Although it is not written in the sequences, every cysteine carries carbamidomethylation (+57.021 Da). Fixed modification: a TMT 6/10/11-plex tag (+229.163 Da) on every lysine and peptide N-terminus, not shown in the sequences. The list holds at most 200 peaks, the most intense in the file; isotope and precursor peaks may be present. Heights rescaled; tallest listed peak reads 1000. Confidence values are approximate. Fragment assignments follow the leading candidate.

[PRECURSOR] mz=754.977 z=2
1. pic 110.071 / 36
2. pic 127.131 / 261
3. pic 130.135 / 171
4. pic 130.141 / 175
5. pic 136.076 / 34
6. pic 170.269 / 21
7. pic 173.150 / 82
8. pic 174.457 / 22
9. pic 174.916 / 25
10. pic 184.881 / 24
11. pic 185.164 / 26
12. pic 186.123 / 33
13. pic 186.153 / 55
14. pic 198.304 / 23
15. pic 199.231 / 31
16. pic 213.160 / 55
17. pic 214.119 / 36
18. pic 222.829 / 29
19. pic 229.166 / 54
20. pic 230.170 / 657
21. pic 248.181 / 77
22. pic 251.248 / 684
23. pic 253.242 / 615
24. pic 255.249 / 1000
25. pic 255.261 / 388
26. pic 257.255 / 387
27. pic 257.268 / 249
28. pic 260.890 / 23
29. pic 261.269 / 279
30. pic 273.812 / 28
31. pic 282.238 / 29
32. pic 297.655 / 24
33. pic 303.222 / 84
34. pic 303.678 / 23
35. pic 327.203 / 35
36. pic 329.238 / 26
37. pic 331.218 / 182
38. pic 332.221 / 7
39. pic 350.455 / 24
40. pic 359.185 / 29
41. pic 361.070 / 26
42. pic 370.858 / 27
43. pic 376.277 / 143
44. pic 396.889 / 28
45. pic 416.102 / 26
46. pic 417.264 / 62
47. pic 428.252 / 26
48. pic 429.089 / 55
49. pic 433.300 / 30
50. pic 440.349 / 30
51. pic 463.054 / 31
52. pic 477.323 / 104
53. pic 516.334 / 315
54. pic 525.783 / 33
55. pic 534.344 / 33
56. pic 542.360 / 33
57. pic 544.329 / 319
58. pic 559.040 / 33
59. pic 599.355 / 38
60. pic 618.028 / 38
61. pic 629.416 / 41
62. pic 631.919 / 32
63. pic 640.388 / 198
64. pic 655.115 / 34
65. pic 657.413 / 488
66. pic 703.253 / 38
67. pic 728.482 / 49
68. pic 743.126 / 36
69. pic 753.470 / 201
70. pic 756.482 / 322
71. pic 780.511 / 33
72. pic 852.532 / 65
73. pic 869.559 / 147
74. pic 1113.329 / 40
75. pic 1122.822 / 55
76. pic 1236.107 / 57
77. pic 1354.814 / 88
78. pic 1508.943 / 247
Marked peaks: 376.277 (y1), 477.323 (y2), 640.388 (y3), 852.532 (y5), 331.218 (b1), 544.329 (b3), 657.413 (b4), 869.559 (b6), 303.222 (a1), 417.264 (a2), 516.334 (a3), 629.416 (a4), 1508.943 (parent), 327.203 (int NVL), 136.076 (Y immonium), 230.170 (tag ion), 127.131 (reporter), 130.135 (reporter), 130.141 (reporter), 332.221 (b1 isotope)
Sequence: TNVLVLYTK
Reliability: confident
Modified residues: only the fixed ones | Elemental formula: C65[13C]8H123N13[15N]2O18 | Cleavages seen: 6 of 8 | Source protein: Protein disulfide-isomerase A5 (A0A3Q2DAV5) | Position in protein: 54-62 | Measured neutral mass: 1507.939 Da | Stretches of unproven order: N2-V3, V5-L6

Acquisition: The sample was obtained from Cyprinodon variegatus. The sample: run type: fraction series; material: liver; sex: male; TMT mix: 5 ethinyl estradiol 100 ng/L pools and 5 solvent control (DMSO) pools; time: 7 days exposure. The peptides result from digestion with trypsin. What were the spectra measured on? LTQ Orbitrap Elite.